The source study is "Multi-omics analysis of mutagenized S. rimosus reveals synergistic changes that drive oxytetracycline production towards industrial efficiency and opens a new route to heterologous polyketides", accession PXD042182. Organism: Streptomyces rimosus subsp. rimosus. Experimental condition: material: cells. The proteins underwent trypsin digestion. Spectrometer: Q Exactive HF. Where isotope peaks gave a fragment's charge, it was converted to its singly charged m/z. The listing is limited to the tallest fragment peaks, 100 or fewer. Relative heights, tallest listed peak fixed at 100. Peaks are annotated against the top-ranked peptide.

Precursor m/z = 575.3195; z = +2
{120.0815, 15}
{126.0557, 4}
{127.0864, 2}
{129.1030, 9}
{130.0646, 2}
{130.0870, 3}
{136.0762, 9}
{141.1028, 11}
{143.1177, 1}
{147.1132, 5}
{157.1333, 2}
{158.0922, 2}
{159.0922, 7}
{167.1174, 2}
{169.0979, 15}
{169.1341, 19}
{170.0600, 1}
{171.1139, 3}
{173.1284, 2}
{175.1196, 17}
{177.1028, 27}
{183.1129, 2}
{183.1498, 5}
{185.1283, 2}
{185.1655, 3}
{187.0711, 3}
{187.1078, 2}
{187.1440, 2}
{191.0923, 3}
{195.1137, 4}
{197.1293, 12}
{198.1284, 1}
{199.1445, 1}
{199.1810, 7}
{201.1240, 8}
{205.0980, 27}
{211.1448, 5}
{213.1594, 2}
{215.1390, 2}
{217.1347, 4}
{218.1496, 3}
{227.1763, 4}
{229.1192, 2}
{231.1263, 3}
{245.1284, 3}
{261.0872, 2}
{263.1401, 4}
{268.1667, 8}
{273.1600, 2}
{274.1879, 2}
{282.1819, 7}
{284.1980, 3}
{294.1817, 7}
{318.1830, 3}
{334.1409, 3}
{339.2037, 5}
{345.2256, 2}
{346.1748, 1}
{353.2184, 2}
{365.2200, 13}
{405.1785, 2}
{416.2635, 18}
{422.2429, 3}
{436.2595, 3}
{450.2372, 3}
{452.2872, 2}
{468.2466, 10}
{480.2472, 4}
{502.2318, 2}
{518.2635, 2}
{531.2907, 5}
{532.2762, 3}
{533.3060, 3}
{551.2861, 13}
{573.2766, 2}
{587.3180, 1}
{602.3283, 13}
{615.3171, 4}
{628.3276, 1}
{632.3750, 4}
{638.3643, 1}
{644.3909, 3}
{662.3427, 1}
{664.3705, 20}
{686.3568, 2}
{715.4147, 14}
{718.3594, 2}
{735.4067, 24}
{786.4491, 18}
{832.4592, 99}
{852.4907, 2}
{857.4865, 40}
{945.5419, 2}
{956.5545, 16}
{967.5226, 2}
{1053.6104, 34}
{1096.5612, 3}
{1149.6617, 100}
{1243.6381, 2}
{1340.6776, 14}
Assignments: 147.1132: y1 +K | 218.1496: y2 +A | 365.2200: y3 +F | 480.2472: y4 +D | 551.2861: y5 +A | 664.3705: y6 +I | 735.4067: y7 +A | 832.4592: y8 +P | 945.5419: y9 +L | 205.0980: b2 +GF | 318.1830: b3 +L | 129.1030: y1-H2O | 130.0870: y1-NH3 | 201.1240: y2-NH3 | 177.1028: a2 | 282.1819: internal LPA | 334.1409: internal ADF | 353.2184: internal PAIA | 405.1785: internal ADFA | 468.2466: internal PAIAD | 615.3171: internal PAIADF | 120.0815: immonium F
Rank 1: GFLPAIADFAK
Estimated confidence: 99%
Modifications: none
Molecular formula: C56H84N12O14
Mass error: +1.3 ppm
Bond coverage: 9 of 10
Source protein: (S)-3-amino-2-methylpropionate transaminase (gabT, A0ABY3YZA6)
Residues: 246-256
Neutral mass: 1148.624 Da
Order not shown by the fragments: G1-F2